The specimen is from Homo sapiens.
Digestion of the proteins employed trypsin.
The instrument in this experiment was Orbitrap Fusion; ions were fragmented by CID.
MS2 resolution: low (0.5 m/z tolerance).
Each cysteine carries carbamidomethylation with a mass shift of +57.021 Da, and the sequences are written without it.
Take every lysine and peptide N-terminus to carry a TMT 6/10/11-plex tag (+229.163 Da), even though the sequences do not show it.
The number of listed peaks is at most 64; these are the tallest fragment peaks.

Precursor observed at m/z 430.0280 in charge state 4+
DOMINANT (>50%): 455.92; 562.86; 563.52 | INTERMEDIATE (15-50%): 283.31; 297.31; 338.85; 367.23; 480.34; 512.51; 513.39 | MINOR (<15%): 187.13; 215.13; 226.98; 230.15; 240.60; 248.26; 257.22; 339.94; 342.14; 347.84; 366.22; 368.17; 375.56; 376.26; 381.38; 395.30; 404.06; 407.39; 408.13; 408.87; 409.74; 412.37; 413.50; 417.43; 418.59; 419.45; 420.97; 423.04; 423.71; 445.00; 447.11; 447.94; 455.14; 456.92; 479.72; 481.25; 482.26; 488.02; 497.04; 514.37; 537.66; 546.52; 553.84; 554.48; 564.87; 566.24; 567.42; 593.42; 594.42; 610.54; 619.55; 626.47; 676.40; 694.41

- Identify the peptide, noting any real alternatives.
  HIITLGQVIHK (99%)

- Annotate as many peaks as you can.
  {"b3 2+": 297.31, "b4-H2O 2+": 338.85, "b4 2+": 347.84, "b1": 367.23, "b1 13C": 368.17, "y1": 376.26, "b5-H2O 2+": 395.30, "y6 2+": 455.92, "b2": 480.34, "b2 13C": 481.25, "y7 2+": 512.51, "y2": 513.39, "y2 13C": 514.37, "y8 2+": 562.86, "b3": 593.42, "b3 13C": 594.42, "y9 2+": 619.55, "y3": 626.47, "b4": 694.41}

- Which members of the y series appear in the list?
  y1, y2, y3, y6, y7, y8 and y9.